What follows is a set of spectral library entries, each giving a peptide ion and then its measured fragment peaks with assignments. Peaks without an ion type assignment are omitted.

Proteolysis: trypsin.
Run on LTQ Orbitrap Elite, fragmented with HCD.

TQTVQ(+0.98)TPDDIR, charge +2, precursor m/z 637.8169
1045.5177	1000 [y9]
288.2033	757 [y2]
628.8138	738 [precursor-H2O 2+]
615.3074	698 [y5]
230.1133	615 [b2]
175.1189	494 [y1]
716.3600	481 [y6]
944.4678	445 [y8]
827.3840	345 [y7-H2O]
Estimated probability: 98%

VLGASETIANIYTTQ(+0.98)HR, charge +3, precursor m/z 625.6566
185.1653	1000 [a2]
806.3803	767 [y6]
1104.5464	690 [y9]
1033.5092	439 [y8]
643.3190	410 [y5]
213.1602	324 [b2]
1217.6312	218 [y10]
919.4702	211 [y7]
136.0760	188 [Y immonium]
312.1789	167 [y2]
270.1818	167 [b3]
175.1194	165 [y1]
542.2673	162 [y4]
831.9055	157 [y15 2+]
1318.6830	155 [y11]
1087.5142	97 [y9-NH3]
724.3738	95 [y12 2+]
823.4080	91 [y15-NH3 2+]
767.8853	83 [y13 2+]
659.8409	82 [y11 2+]
318.1311	78 [int(SET)]
171.1132	56 [int(LG)]
300.1202	55 [int(SET-H2O)]
217.0824	53 [int(SE)]
788.3771	52 [y6-H2O]
441.2200	49 [y3]
216.0983	48 [int(GAS)]
215.1403	47 [int(TI)]
1086.5220	46 [y9-H2O]
658.3412	46 [b7]
888.4470	45 [y16 2+]
552.7791	43 [y9 2+]
242.1516	42 [int(LGA)]
198.0878	42 [int(GAS-H2O)]
715.3541	41 [y12-H2O 2+]
199.0719	38 [int(SE-H2O)]
Estimated probability: 99%